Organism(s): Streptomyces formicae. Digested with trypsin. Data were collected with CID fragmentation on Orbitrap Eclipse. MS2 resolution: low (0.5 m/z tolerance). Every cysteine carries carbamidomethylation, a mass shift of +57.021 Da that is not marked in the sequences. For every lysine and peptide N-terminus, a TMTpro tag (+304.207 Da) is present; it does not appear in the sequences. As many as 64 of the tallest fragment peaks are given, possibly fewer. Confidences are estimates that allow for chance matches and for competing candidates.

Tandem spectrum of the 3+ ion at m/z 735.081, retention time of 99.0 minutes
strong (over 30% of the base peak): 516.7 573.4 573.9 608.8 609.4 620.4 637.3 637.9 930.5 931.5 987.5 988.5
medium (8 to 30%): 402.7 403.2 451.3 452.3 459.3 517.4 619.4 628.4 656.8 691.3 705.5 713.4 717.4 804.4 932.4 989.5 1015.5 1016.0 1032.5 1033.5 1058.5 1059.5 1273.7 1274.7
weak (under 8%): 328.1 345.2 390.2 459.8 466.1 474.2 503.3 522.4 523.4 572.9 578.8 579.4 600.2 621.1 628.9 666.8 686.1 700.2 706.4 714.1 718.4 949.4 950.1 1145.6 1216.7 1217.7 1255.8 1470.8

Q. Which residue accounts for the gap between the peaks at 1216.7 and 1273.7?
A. The separation is 57.0, consistent with glycine (G) at residue mass 57.0.

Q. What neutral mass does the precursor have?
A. Evaluating 3 × (m/z − 1.00728) gives 2202.221 Da.

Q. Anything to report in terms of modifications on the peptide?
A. No, none to report.

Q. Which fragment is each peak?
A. y_3 at 345.2, y_4 at 474.2, y_5 at 637.3, y_8 at 930.5, y_9 at 987.5, y_10 at 1058.5, y_13^2+ at 700.2, b_4 at 705.5, b_5 at 804.4, b_5^2+ at 402.7, b_6^2+ at 459.3, b_7 at 1032.5, b_7^2+ at 516.7, b_8 at 1145.6, b_8^2+ at 573.4, b_9 at 1216.7, b_9^2+ at 608.8, b_10 at 1273.7, b_11^2+ at 686.1, y_3-NH3 at 328.1, y_6-NH3 at 717.4, y_13-H2O^2+ at 691.3, b_10-H2O^2+ at 628.4, b_17^2+ or b_7-NH3 at 1015.5, b_4 13C at 706.4, y_6-NH3 13C at 718.4, y_9 13C at 988.5, b_7 13C at 1033.5

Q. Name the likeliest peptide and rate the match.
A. ADTIVLDLAGPVPYELGR, 99%